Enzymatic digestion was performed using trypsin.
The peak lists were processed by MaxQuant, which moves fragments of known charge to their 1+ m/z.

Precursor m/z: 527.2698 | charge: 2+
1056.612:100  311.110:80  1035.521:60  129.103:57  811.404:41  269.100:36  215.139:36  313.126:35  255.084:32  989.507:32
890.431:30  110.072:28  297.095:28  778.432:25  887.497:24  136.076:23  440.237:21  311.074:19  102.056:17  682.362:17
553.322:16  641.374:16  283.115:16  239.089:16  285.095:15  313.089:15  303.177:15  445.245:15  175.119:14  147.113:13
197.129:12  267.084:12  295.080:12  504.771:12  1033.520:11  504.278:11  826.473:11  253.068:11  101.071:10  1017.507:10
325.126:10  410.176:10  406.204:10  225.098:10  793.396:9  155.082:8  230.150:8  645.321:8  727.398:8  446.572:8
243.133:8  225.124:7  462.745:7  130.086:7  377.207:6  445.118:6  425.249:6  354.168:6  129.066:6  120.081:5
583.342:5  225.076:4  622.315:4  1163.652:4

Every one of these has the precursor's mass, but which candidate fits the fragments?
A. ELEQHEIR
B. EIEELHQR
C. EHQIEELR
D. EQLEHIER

Candidate B. b and y ions matched: 6 for A, 9 for B, 2 for C and 2 for D.

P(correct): 0.99
Interpreted peaks:
ion	m/z
y1	175.119
y2	303.177
y3	440.237
y4	553.322
y5	682.362
y6	811.404
y6 2+	406.204
y7 2+	462.745
b2	243.133
y6-H2O	793.396
b2-H2O	225.124
b3-H2O	354.168
a1	102.056
a2	215.139
imm Q	101.071
imm H	110.072